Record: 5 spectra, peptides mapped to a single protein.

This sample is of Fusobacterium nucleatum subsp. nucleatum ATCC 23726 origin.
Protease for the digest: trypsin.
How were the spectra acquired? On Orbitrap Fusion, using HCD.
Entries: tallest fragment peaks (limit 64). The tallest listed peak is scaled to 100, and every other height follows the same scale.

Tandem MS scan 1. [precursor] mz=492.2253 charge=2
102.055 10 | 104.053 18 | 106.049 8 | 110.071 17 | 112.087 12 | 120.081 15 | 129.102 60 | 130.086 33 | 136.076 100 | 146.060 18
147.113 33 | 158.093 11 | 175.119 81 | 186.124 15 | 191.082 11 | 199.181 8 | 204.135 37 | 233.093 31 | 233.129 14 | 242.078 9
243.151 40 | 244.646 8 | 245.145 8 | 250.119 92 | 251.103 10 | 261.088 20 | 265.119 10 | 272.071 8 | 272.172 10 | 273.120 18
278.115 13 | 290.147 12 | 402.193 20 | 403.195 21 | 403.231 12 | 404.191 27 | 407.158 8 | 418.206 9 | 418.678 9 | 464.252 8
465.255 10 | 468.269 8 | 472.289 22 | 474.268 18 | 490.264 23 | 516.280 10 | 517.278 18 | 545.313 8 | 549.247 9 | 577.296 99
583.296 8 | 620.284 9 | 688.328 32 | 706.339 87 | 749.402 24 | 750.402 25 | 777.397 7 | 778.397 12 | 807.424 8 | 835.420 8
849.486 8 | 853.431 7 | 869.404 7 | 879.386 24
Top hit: NYESSLDR
Probability correct: 0.99
Annotated peaks: y1 175.12, y2 290.15, y3 403.23, y4 490.26, y5 577.30, y6 706.34, y7 869.40, b2 278.12, b3 407.16, y1-NH3 158.09, y2-NH3 273.12, y6-H2O 688.33, b2-NH3 261.09, a2 250.12, imm E 102.06, imm R-NH3 112.09, imm Y 136.08

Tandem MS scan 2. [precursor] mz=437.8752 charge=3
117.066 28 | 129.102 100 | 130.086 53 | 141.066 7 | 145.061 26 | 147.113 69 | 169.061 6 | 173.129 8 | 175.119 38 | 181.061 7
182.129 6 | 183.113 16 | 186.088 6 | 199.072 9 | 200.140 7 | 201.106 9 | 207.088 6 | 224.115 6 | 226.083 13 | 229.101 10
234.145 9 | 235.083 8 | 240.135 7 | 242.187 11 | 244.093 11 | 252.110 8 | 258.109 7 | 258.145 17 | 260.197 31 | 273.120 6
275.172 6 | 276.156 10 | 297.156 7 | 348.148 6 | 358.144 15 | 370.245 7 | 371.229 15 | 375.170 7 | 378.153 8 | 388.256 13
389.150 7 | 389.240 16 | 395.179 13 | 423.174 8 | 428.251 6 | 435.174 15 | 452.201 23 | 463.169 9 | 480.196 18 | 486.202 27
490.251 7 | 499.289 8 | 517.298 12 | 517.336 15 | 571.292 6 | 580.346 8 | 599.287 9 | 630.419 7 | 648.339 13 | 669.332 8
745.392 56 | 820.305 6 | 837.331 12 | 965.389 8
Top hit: SGGNNHPMEQLK
Probability correct: 0.99
Annotated peaks: y1 147.11, y2 260.20, y3 388.26, y4 517.30, y5 648.34, y6 745.39, b2 145.06, y1-H2O 129.10, y1-NH3 130.09, y2-H2O 242.19, y3-H2O 370.25, y3-NH3 371.23, y4-H2O 499.29, a2 117.07, PME internal 358.14, MEQ internal 389.15, GNNH internal 423.17, PMEQ internal 486.20, PMEQL internal 599.29

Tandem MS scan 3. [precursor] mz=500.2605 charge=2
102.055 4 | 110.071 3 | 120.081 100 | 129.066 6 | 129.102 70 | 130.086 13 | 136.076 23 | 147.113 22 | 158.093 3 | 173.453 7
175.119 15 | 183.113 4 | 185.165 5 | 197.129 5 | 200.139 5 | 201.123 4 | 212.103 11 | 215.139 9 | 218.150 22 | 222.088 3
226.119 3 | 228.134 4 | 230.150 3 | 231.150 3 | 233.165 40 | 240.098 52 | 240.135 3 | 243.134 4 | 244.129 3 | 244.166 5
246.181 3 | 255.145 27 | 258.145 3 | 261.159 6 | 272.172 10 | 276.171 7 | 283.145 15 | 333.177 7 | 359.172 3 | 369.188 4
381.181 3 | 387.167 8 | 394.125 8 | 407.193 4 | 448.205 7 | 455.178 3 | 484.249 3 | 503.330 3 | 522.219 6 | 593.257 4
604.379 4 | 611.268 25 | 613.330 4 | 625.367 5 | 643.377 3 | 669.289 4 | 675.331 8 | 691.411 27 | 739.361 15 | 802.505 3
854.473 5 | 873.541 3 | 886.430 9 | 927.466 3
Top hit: IFKYDDAK
Probability correct: 0.99
Annotated peaks: y1 147.11, y2 218.15, y3 333.18, y4 448.21, y5 611.27, y6 739.36, y7 886.43, b2 261.16, y1-H2O 129.10, y1-NH3 130.09, y2-H2O 200.14, y2-NH3 201.12, y5-H2O 593.26, a2 233.17, FK internal 276.17, YDD internal 394.13, KYD internal 407.19, KYDD internal 522.22, imm F 120.08, imm Y 136.08

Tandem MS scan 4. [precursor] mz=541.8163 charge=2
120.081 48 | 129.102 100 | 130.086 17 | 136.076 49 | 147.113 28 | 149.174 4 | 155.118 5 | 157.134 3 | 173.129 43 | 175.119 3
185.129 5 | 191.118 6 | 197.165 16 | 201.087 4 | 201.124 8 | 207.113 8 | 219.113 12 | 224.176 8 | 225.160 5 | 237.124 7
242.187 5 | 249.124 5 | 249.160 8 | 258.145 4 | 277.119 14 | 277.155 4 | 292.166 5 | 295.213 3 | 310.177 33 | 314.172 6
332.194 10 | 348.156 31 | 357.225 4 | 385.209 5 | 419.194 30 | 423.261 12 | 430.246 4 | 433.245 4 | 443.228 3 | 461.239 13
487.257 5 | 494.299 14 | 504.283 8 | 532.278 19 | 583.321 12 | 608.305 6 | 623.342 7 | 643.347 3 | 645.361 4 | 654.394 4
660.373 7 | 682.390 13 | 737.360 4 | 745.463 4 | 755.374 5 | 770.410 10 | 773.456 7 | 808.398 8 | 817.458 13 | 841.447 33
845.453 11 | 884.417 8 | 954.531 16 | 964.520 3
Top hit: KLAFEALYK
Probability correct: 0.99
Annotated peaks: y1 147.11, y2 310.18, y3 423.26, y4 494.30, y5 623.34, y6 770.41, y7 841.45, y8 954.53, b2 242.19, b6 660.37, b7 773.46, y1-H2O 129.10, y1-NH3 130.09, y2-H2O 292.17, b2-H2O 224.18, b2-NH3 225.16, b3-H2O 295.21, b6-NH3 643.35, a7 745.46, EAL internal 314.17, AFE internal 348.16, AFEA internal 419.19, LAFE internal 461.24, imm F 120.08, imm Y 136.08

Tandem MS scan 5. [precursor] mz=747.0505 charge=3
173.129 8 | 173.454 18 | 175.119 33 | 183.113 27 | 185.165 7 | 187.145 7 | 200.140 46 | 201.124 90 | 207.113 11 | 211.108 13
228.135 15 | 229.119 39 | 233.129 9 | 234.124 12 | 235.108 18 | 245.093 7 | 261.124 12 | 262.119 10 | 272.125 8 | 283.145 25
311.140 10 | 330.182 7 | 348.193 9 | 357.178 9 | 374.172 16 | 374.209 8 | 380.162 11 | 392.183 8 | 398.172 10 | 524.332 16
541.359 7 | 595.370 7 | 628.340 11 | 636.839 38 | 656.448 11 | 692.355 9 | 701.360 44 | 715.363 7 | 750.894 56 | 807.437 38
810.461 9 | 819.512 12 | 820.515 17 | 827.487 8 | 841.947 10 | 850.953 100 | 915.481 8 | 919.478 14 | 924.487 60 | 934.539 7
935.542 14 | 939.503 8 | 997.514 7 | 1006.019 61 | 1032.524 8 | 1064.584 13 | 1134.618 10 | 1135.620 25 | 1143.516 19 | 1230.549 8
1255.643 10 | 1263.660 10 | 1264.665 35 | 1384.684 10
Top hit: EVYFSLVESTQENTAPLRR
Probability correct: 0.99
Annotated peaks: y1 175.12, y4 541.36, y7 827.49, y11 2+ 636.84, y12 2+ 701.36, y13 2+ 750.89, y14 2+ 807.44, y15 2+ 850.95, y16 2+ 924.49, y17 2+ 1006.02, b2 229.12, b3 392.18, y4-NH3 524.33, y5-NH3 595.37, y7-NH3 810.46, y8-NH3 939.50, y11-NH3 1255.64, y12-NH3 1384.68, y12-H2O 2+ 692.36, y15-H2O 2+ 841.95, y16-H2O 2+ 915.48, y17-NH3 2+ 997.51, b2-H2O 211.11, b3-H2O 374.17, a2 201.12, FS-CO internal 207.11, FS internal 235.11, YF-CO internal 283.15, YF internal 311.14, FSL-H2O internal 330.18, FSL internal 348.19, YFS-H2O internal 380.16, YFS internal 398.17

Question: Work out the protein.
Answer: Oligopeptidase F (pepF, D5REC7).

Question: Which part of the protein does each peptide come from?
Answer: KLAFEALYK (212-220), NYESSLDR (248-255), EVYFSLVESTQENTAPLRR (265-283), IFKYDDAK (312-319), SGGNNHPMEQLK (553-564).

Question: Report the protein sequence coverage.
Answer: The peptides cover 56 of the 600 residues, i.e. 9%.